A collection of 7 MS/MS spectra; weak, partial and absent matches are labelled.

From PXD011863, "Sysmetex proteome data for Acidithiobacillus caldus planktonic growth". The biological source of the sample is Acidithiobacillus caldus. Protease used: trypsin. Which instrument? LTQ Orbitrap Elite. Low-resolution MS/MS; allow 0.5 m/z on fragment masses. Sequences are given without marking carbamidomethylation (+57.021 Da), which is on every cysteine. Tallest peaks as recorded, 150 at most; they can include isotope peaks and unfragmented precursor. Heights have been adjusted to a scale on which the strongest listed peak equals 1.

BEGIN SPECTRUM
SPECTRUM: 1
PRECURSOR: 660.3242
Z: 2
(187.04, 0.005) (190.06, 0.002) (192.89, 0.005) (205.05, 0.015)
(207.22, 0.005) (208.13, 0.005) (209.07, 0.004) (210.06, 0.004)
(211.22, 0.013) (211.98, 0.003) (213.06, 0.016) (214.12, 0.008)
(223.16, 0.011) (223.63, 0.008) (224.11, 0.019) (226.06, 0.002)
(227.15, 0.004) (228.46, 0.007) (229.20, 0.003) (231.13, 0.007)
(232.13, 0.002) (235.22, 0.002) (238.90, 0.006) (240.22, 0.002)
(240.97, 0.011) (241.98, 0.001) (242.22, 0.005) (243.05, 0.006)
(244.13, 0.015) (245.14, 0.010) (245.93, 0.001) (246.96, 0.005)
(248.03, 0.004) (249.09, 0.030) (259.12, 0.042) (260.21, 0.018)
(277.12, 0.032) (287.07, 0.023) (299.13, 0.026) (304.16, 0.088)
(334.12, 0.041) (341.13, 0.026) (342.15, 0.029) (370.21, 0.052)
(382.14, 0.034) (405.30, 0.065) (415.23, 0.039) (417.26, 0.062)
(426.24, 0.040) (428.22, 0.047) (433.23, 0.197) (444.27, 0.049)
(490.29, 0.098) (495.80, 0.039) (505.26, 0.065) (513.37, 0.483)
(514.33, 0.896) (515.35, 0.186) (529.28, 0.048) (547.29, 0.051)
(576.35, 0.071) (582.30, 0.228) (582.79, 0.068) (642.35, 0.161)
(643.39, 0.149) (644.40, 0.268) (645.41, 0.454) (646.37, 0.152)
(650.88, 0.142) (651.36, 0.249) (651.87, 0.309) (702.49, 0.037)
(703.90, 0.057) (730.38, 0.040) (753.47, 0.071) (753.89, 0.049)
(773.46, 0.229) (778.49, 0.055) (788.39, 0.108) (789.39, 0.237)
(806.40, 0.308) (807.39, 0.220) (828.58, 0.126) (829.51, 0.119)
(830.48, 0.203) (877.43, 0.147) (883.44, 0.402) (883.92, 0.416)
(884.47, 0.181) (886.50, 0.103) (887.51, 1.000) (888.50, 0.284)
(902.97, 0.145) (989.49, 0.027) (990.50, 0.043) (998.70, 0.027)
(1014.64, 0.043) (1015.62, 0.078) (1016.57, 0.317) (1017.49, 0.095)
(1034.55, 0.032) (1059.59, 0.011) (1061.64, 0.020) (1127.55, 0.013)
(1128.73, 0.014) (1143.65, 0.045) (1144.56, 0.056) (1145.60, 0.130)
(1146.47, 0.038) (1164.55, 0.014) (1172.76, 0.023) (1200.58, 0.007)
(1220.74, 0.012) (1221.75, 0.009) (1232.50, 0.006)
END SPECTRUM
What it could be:
1) VGFEGGQMPLQ[+0.9840]R (prob. 0.75)
2) VGFEGGQ[+0.9840]MPLQR (prob. 0.10)
The fragments leave the site open.
Precursor neutral mass: 1318.634 Da
Fragment annotation (top candidate): 417.26: y3; 514.33: y4; 645.41: y5; 773.46: y6; 830.48: y7; 887.51: y8; 444.27: y8(2+); 1016.57: y9; 582.30: y10(2+); 433.23: b4; 490.29: b5; 547.29: b6; 806.40: b8; 1145.60: b11; 415.23: b4-H2O; 529.28: b6-H2O; 788.39: b8-H2O; 789.39: b8-NH3; 886.50: b9-NH3; 405.30: a4; 778.49: a8; 304.16: y2 or b3; 651.36: p-H2O(2+); 515.35: y4 iso1; 646.37: y5 iso1; 888.50: y8 iso1; 1017.49: y9 iso1; 1146.47: b11 iso1

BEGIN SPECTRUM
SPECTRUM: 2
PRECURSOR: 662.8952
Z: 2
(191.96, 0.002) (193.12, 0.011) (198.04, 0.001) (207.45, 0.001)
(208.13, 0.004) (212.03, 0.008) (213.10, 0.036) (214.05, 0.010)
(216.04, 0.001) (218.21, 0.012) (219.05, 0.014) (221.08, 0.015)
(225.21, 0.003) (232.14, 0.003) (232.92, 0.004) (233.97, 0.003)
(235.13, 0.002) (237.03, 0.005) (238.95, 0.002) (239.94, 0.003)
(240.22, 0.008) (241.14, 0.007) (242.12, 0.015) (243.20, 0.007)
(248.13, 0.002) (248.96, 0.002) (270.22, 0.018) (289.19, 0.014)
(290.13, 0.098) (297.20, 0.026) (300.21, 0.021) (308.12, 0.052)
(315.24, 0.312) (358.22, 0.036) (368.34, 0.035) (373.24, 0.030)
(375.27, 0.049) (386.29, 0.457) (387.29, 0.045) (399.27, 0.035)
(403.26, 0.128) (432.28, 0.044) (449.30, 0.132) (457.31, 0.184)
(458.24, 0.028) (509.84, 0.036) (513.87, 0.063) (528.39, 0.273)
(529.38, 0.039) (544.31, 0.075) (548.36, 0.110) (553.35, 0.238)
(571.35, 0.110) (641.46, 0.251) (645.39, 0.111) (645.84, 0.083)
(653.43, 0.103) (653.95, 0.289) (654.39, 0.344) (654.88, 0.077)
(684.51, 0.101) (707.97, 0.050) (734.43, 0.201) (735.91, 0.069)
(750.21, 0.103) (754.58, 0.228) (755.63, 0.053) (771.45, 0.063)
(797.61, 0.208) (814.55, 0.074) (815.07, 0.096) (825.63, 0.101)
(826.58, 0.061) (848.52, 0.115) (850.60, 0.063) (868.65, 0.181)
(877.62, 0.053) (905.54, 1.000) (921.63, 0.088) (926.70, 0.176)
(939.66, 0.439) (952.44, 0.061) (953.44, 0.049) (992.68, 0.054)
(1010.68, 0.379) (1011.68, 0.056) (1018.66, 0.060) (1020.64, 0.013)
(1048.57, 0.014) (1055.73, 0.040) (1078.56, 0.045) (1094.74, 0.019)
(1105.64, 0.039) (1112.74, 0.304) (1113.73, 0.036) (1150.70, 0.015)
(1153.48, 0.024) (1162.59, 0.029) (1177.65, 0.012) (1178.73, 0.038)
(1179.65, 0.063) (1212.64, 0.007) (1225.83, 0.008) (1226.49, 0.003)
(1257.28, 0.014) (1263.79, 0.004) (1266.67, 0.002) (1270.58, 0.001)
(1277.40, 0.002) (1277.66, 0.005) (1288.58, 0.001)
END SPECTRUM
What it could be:
1) VLGETALLAAAPAK (prob. 0.99)
Molecular formula: C60H105N15O18; Mass error: -0.3 ppm; Matched intensity: 55%; Precursor neutral mass: 1323.776 Da
Fragment annotation: 315.24: y3; 386.29: y4; 457.31: y5; 528.39: y6; 641.46: y7; 754.58: y8; 825.63: y9; 926.70: y10; 1055.73: y11; 1112.74: y12; 213.10: b2; 399.27: b4; 571.35: b6; 684.51: b7; 797.61: b8; 868.65: b9; 939.66: b10; 1010.68: b11; 1178.73: b13; 297.20: y3-H2O; 368.34: y4-H2O; 553.35: b6-H2O; 850.60: b9-H2O; 921.63: b10-H2O; 992.68: b11-H2O; 653.95: p-H2O(2+); 387.29: y4 iso1; 458.24: y5 iso1; 529.38: y6 iso1; 755.63: y8 iso1; 826.58: y9 iso1; 1011.68: b11 iso1; 1113.73: y12 iso1

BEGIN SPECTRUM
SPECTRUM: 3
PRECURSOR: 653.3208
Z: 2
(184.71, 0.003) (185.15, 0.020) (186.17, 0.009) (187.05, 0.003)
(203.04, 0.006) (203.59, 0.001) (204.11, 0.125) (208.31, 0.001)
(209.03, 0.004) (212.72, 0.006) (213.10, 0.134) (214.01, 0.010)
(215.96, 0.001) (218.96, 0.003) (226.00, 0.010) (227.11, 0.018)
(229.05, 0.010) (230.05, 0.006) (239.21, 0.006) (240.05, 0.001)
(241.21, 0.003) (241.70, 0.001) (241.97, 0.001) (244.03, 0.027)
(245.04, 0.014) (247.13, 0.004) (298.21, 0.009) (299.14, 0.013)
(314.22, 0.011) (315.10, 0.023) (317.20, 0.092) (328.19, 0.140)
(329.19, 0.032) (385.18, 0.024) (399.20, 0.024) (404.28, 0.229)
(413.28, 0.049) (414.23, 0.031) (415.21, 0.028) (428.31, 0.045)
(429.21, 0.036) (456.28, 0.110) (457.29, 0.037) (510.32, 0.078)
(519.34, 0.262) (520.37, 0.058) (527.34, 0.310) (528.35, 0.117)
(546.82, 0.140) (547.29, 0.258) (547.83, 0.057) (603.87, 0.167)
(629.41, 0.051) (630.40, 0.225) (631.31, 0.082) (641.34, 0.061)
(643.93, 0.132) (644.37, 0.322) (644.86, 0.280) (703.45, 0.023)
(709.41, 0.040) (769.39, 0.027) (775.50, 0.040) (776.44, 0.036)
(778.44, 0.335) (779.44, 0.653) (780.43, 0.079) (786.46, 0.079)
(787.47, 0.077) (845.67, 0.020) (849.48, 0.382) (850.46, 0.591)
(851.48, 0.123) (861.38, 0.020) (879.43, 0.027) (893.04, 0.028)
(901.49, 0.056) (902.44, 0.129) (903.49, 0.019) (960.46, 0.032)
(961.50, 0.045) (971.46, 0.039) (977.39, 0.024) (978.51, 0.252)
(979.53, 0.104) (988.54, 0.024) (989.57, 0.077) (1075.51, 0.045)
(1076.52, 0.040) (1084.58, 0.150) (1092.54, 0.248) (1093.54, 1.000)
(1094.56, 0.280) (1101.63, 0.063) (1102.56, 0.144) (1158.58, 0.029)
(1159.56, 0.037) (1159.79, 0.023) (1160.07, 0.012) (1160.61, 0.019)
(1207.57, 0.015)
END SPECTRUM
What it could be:
1) VLDQAMQ[+0.9840]DSIGK (prob. 0.85)
2) VLDQ[+0.9840]AMQDSIGK (prob. 0.10)
The fragments leave the site open.
Molecular formula: C54H92N14O21S; Mass error: -0.9 ppm; Matched intensity: 70%; Precursor neutral mass: 1304.627 Da
Fragment annotation (top candidate): 204.11: y2; 317.20: y3; 404.28: y4; 519.34: y5; 779.44: y7; 850.46: y8; 978.51: y9; 1093.54: y10; 547.29: y10(2+); 603.87: y11(2+); 213.10: b2; 328.19: b3; 456.28: b4; 527.34: b5; 902.44: b8; 989.57: b9; 1102.56: b10; 1159.56: b11; 960.46: y9-H2O; 1075.51: y10-H2O; 510.32: b5-NH3; 641.34: b6-NH3; 769.39: b7-H2O; 971.46: b9-H2O; 1084.58: b10-H2O; 185.15: a2; 428.31: a4; 630.40: y6-H2O or a6; 644.37: p-H2O(2+); 457.29: b4 iso1; 520.37: y5 iso1; 528.35: b5 iso1; 780.43: y7 iso1; 851.48: y8 iso1; 903.49: b8 iso1; 979.53: y9 iso1; 1094.56: y10 iso1

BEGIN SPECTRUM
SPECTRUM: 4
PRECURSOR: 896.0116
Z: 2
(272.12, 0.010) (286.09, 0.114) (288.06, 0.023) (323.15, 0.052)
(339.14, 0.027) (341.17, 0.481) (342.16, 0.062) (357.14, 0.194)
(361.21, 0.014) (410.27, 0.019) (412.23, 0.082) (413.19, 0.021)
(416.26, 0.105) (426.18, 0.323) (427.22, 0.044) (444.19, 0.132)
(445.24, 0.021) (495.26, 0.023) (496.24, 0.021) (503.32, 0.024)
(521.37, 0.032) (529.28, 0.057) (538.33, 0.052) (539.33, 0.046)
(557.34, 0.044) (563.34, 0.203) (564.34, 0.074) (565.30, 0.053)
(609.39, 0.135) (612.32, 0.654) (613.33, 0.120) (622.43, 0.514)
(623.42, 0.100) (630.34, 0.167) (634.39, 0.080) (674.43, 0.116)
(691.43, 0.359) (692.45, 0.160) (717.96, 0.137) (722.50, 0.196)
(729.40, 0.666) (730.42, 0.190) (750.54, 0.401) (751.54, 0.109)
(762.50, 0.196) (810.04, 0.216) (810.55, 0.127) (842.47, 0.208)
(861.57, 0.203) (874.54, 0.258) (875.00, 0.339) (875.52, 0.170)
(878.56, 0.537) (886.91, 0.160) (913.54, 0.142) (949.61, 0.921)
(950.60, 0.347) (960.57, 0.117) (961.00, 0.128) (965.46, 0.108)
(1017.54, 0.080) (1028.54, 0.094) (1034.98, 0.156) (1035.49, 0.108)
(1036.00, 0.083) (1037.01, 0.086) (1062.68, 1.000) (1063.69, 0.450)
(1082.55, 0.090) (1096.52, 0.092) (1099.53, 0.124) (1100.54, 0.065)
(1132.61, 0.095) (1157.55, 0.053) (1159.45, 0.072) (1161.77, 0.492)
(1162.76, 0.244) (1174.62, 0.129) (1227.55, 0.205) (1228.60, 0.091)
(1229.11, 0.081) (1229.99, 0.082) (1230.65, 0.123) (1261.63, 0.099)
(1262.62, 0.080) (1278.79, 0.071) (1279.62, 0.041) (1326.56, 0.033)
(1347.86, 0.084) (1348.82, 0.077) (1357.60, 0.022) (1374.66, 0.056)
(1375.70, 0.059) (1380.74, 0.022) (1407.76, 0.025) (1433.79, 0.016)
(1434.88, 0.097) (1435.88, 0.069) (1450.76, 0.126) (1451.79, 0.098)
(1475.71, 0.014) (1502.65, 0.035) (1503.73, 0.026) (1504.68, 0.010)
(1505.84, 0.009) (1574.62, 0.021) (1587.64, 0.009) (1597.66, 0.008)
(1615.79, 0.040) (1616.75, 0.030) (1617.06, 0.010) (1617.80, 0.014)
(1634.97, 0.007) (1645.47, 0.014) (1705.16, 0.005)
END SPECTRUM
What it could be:
1) [+43.0058]-ELASWVLAQKPIAPPK (prob. 0.90)
Molecular formula: C84H135N21O22; Mass error: -0.2 ppm; Matched intensity: 64%; Precursor neutral mass: 1790.009 Da
Fragment annotation: 341.17: y3; 412.23: y4; 622.43: y6; 750.54: y7; 878.56: y8; 949.61: y9; 1062.68: y10; 1161.77: y11; 1347.86: y12; 674.43: y12(2+); 1434.88: y13; 717.96: y13(2+); 810.04: y15(2+); 286.09: b2; 357.14: b3; 444.19: b4; 630.34: b5; 729.40: b6; 842.47: b7; 913.54: b8; 1450.76: b13; 323.15: y3-H2O; 861.57: y8-NH3; 339.14: b3-H2O; 426.18: b4-H2O; 612.32: b5-H2O; 1433.79: b13-NH3; 416.26: a4; 886.91: p-H2O(2+); 413.19: y4 iso1; 445.24: b4 iso1; 613.33: b5-H2O iso1; 623.42: y6 iso1; 730.42: b6 iso1; 751.54: y7 iso1; 950.60: y9 iso1; 1063.69: y10 iso1; 1162.76: y11 iso1; 1348.82: y12 iso1; 1435.88: y13 iso1; 1451.79: b13 iso1

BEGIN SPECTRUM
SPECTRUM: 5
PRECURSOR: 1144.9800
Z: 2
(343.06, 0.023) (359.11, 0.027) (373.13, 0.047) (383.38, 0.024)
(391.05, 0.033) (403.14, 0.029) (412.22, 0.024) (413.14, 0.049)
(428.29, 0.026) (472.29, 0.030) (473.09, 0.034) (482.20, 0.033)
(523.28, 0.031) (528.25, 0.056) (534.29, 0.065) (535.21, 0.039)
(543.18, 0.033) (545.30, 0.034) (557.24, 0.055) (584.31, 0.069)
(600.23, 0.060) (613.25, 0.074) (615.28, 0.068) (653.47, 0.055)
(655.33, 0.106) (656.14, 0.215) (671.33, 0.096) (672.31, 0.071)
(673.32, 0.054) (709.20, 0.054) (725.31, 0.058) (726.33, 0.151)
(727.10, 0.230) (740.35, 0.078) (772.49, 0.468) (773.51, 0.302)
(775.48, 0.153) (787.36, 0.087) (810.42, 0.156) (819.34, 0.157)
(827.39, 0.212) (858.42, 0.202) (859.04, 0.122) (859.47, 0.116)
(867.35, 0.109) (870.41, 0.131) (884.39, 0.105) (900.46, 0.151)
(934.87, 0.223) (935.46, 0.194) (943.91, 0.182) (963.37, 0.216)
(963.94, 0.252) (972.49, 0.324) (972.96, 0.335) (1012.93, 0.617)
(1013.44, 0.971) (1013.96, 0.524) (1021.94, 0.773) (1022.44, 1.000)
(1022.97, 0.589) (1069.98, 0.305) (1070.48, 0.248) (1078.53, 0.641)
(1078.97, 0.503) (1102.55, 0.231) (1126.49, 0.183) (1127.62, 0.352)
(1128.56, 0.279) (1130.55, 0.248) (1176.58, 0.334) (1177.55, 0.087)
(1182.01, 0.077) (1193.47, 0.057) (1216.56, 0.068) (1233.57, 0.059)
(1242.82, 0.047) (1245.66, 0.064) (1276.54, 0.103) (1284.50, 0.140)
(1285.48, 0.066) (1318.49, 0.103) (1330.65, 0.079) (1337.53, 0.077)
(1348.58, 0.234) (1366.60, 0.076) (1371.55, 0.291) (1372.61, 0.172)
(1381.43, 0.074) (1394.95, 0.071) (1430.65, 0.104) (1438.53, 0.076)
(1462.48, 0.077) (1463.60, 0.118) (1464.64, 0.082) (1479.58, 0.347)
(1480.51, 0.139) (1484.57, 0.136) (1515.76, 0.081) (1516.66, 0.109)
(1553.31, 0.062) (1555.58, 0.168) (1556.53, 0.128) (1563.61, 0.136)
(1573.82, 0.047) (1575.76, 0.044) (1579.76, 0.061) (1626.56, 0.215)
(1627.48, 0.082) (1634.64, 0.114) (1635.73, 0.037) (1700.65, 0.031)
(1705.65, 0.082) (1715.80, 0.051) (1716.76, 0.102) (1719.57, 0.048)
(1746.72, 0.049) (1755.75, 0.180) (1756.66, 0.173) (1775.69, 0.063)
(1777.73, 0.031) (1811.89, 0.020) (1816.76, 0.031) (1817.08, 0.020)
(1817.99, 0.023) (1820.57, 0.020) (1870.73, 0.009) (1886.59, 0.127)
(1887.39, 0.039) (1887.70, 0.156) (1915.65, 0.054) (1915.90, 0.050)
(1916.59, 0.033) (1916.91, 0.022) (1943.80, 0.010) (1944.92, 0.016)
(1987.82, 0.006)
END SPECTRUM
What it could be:
1) AGHGFNAATGEYGDMFEMGVID (prob. 0.99)
Molecular formula: C99H141N25O34S2; Mass error: -2.6 ppm; Matched intensity: 33%; Precursor neutral mass: 2287.945 Da; Specificity: one end was not made by the enzyme
Fragment annotation: 403.14: y4; 534.29: y5; 1276.54: y11; 1563.61: y14; 1634.64: y15; 1705.65: y16; 584.31: b6; 655.33: b7; 726.33: b8; 827.39: b9; 884.39: b10; 1013.44: b11; 1176.58: b12; 1233.57: b13; 1348.58: b14; 1479.58: b15; 1626.56: b16; 1755.75: b17; 1886.59: b18; 943.91: b18(2+); 1943.80: b19; 972.49: b19(2+); 1021.94: b20(2+); 1078.53: b21(2+); 709.20: b8-NH3; 867.35: b10-NH3; 1216.56: b13-NH3; 1330.65: b14-H2O; 810.42: y7 or b9-NH3; 1177.55: b12 iso1; 1480.51: b15 iso1; 1627.48: b16 iso1; 1635.73: y15 iso1; 1756.66: b17 iso1; 1887.39: b18 iso1

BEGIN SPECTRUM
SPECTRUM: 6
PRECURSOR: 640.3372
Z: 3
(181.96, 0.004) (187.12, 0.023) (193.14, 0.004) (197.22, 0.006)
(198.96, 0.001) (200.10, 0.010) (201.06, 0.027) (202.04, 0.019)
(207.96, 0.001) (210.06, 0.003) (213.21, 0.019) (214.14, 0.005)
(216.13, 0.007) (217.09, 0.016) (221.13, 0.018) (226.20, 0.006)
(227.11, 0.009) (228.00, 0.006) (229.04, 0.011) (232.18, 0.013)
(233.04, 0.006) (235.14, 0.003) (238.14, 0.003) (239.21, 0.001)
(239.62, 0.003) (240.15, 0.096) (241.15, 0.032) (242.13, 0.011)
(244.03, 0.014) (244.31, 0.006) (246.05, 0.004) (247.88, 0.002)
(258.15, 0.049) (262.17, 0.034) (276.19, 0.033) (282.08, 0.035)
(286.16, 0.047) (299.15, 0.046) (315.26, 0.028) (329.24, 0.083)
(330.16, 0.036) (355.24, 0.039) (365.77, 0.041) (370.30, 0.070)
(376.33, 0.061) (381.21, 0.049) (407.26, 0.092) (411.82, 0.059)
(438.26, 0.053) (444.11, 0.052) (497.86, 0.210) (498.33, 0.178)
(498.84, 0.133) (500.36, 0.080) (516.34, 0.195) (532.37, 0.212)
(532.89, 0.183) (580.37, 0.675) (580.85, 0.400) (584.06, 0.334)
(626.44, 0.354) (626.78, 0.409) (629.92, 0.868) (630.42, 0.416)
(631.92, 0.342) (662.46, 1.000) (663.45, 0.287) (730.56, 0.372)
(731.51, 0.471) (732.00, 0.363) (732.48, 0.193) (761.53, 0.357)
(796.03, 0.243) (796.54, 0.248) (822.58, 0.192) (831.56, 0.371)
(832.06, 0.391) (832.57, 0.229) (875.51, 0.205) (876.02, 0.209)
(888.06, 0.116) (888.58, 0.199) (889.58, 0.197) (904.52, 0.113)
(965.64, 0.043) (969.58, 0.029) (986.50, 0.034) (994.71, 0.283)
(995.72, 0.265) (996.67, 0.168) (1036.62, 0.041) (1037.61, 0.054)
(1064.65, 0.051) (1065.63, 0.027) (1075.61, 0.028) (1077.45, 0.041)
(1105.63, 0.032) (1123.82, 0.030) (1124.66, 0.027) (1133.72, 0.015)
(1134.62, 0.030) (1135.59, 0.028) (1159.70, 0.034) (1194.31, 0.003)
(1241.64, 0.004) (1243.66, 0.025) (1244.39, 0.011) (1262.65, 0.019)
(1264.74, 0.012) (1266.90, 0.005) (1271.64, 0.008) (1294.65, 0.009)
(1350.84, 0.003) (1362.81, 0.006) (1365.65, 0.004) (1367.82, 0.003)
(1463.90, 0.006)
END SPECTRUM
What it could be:
1) [+43.0058]-TLAEGERVSFEVTRGPK (prob. 0.75)
Precursor neutral mass: 1917.990 Da
Fragment annotation: 731.51: y13(2+); 796.03: y14(2+); 831.56: y15(2+); 888.06: y16(2+); 258.15: b2; 329.24: b3; 986.50: b9; 631.92: b11(2+); 822.58: y15-H2O(2+); 240.15: b2-H2O

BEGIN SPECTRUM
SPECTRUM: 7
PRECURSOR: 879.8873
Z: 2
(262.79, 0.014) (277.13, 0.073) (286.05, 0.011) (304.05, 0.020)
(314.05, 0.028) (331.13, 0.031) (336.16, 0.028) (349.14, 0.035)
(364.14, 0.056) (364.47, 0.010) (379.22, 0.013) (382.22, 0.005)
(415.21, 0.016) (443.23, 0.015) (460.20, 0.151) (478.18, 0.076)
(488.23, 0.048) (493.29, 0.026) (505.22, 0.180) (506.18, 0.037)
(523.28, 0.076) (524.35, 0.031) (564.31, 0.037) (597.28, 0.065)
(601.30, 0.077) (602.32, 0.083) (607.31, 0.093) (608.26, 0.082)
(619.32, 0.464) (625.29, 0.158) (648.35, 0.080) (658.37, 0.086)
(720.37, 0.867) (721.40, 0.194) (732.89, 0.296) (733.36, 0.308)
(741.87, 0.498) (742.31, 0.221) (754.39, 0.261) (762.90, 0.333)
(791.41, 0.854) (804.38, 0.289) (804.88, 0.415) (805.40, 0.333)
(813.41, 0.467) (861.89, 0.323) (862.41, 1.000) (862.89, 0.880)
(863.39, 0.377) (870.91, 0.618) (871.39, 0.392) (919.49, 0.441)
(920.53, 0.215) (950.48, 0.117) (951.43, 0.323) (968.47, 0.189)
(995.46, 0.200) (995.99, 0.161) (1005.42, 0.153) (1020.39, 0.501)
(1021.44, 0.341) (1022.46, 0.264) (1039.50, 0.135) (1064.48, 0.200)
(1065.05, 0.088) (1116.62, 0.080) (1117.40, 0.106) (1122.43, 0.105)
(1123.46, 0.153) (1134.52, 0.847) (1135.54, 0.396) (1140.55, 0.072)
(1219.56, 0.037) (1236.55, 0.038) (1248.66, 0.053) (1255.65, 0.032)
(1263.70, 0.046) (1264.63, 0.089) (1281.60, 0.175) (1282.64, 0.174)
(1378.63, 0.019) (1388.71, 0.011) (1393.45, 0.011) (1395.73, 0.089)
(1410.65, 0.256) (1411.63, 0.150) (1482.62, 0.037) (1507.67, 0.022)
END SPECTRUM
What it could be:
1) FESNFNTQATNRNTD (prob. 0.99)
Molecular formula: C72H107N23O29; Mass error: -0.3 ppm; Matched intensity: 61%; Precursor neutral mass: 1757.760 Da; Specificity: one end was not made by the enzyme
Fragment annotation: 349.14: y3; 505.22: y4; 619.32: y5; 720.37: y6; 791.41: y7; 919.49: y8; 1020.39: y9; 1134.52: y10; 1281.60: y11; 1395.73: y12; 1482.62: y13; 741.87: y13(2+); 277.13: b2; 364.14: b3; 478.18: b4; 625.29: b5; 968.47: b8; 1039.50: b9; 1140.55: b10; 1410.65: b12; 762.90: b13(2+); 813.41: b14(2+); 331.13: y3-H2O; 488.23: y4-NH3; 601.30: y5-H2O; 602.32: y5-NH3; 1116.62: y10-H2O; 1263.70: y11-H2O; 1264.63: y11-NH3; 1378.63: y12-NH3; 732.89: y13-H2O(2+); 460.20: b4-H2O; 607.31: b5-H2O; 950.48: b8-H2O; 951.43: b8-NH3; 1122.43: b10-H2O; 1123.46: b10-NH3; 1236.55: b11-H2O; 1507.67: b13-NH3; 336.16: a3; 597.28: a5; 870.91: p-H2O(2+); 506.18: y4 iso1; 920.53: y8 iso1; 1021.44: y9 iso1; 1135.54: y10 iso1; 1282.64: y11 iso1; 1411.63: b12 iso1